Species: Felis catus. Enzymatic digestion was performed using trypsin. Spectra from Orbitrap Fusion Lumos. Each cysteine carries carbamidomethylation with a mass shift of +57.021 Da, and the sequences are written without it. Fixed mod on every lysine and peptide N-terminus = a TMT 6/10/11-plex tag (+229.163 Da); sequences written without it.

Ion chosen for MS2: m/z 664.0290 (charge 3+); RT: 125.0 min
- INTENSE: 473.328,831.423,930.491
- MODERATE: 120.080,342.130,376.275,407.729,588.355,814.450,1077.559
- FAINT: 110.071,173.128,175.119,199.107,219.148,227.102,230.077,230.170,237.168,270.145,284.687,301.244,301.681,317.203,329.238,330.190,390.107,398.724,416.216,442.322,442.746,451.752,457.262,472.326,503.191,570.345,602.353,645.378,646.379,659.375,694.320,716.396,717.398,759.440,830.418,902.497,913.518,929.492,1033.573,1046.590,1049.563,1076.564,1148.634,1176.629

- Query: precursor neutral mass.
  Taking the proton mass 1.00728 off the m/z and then multiplying by 3 gives 1989.065 Da.

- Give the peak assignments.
  376.275: y1 +K, 473.328: y2 +P, 237.168: y2++, 588.355: y3 +D, 717.398: y4 +E, 814.450: y5 +P, 407.729: y5++, 913.518: y6 +V, 457.262: y6++, 329.238: b1 +V, 442.322: b2 +L, 602.353: b3 +C, 659.375: b4 +G, 716.396: b5 +G, 831.423: b6 +D, 930.491: b7 +V, 1077.559: b8 +F, 1176.629: b9 +V, 570.345: y3-H2O, 398.724: y5-H2O++, 301.244: a1, 902.497: a7, 1049.563: a8, 1148.634: a9, 199.107: int. PE-CO, 227.102: int. PE, 230.077: int. GGD, 342.130: int. PED, 390.107: int. CGGD, 120.080: immonium F, 230.170: cleaved tag

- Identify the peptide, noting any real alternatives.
  VLCGGDVFVPEDPK, probability 0.99

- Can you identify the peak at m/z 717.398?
  The peak at m/z 717.398 belongs to y4, i.e. the last 4 residues (EDPK), charge 1+.

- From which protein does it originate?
  Aldehyde dehydrogenase domain-containing protein (ALDH9A1, A0ABI7W1L9), residues 332 to 345.

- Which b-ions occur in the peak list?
  b1, b2, b3, b4, b5, b6, b7, b8 and b9.